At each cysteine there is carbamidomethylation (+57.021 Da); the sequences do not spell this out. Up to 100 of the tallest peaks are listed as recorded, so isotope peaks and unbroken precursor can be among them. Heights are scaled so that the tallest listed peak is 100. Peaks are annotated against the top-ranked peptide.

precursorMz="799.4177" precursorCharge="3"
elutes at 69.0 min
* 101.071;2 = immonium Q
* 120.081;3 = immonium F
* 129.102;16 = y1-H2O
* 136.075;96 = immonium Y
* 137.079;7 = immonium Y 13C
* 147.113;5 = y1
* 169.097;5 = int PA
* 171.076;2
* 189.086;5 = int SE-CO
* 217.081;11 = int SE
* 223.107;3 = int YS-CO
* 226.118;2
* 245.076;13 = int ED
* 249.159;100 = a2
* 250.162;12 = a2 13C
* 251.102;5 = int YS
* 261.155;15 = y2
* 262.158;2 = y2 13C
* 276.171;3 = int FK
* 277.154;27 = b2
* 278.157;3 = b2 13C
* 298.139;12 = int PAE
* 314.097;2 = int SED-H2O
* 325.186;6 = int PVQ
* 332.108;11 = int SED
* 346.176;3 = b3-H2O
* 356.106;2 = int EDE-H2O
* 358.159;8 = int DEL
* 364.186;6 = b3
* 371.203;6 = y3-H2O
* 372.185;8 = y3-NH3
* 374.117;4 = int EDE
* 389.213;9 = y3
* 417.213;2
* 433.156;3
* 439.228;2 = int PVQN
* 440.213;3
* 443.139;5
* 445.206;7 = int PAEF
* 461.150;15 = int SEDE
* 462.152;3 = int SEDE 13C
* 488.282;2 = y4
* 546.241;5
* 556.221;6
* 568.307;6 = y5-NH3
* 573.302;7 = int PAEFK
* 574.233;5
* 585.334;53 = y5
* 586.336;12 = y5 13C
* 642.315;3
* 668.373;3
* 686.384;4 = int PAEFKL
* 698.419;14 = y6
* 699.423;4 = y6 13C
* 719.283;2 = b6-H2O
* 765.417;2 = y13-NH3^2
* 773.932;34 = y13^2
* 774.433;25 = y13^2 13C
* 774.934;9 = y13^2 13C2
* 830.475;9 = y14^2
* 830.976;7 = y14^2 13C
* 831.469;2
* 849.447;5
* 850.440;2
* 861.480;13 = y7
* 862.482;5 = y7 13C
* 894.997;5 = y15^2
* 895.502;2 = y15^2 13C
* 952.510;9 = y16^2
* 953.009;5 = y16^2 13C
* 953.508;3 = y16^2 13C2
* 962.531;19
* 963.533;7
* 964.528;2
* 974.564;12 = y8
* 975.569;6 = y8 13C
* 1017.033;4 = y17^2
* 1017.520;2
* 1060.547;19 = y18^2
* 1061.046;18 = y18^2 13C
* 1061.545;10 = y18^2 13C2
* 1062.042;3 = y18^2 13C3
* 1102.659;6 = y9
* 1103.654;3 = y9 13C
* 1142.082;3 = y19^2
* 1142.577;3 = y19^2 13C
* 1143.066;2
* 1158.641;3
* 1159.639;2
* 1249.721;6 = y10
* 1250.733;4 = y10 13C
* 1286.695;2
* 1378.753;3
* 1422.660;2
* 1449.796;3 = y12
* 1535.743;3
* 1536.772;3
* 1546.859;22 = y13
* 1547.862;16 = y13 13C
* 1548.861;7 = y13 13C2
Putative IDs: {"LYSEDELPAEFKLYLPVQNK": 0.99}
Precursor mass error: +0.1 ppm
Intensity explained: 89%
Protein: Cilia- and flagella-associated protein 20 (CFAP20, Q9Y6A4)
Protein positions: 171-190
Taxon: Homo sapiens
Measured neutral mass: 2395.231 Da
Residues whose order the peaks leave open: A9-E10

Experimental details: This one is from Homo sapiens. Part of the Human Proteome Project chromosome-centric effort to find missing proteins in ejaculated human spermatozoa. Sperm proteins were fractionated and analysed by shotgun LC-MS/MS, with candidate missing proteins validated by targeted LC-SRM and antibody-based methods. Sample details: material: ejaculated spermatozoa. Digestion protease: trypsin. Ions fragmented via HCD.